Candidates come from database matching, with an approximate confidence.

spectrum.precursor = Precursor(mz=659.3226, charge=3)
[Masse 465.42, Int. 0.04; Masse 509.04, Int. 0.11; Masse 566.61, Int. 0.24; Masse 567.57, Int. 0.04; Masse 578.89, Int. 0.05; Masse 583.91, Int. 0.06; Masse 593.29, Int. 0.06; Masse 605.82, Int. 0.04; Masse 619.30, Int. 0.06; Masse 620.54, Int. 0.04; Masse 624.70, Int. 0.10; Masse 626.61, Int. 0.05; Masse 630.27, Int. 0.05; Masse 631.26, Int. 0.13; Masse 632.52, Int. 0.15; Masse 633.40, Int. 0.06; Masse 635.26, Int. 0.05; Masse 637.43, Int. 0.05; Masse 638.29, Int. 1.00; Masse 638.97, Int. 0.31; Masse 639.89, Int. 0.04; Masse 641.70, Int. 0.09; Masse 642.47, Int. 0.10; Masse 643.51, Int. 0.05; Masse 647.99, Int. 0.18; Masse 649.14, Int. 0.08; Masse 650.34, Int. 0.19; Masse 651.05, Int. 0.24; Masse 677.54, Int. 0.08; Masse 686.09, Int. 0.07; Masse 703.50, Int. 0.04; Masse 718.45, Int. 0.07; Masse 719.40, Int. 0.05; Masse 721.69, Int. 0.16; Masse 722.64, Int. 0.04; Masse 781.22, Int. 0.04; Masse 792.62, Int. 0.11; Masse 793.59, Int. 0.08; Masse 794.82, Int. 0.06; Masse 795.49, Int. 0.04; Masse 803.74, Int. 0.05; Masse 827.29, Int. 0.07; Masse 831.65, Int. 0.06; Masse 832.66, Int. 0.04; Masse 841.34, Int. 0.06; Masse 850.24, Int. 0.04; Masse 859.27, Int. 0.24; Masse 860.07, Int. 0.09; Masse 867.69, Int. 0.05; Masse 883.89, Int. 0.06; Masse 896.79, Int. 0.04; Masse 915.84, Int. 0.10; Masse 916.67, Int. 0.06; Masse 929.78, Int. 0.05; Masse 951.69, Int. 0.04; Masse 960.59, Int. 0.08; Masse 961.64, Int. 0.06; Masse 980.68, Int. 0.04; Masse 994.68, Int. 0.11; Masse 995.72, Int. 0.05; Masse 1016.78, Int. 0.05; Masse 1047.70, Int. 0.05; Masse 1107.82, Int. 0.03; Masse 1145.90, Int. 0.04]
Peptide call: AREDM(+15.99)VIESHDAAFQIK
Conf.: confident
Other candidates: none close
Modifications: oxidation on M5 | Elemental formula: C84H134N24O29S | Bonds covered: 10 of 16 | Observed mass: 1974.946 Da | Residues whose order the peaks leave open: A1-M5, F14-Q15
Matched peaks:
465.42,y(8) 2+
509.04,y(9) 2+
619.30,b(5)
650.34,b(11) 2+
677.54,y(6)
718.45,b(6)
721.69,b(13) 2+
792.62,y(7)
831.65,b(7)
832.66,b(7) M+1
859.27,b(15) 2+
915.84,b(16) 2+
960.59,b(8)
961.64,b(8) M+1
1016.78,y(9)
1047.70,b(9)

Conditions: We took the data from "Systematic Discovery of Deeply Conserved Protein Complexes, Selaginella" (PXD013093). This sample is of Selaginella moellendorffii origin. Experimental condition: run type: fraction series; material: green tissue; extract: native protein extract, size exclusion chromatography; fraction: SEC fraction 23. The peptides result from digestion with trypsin. Data were collected on Orbitrap Fusion Lumos. Fragment m/z values are accurate only to about 0.5.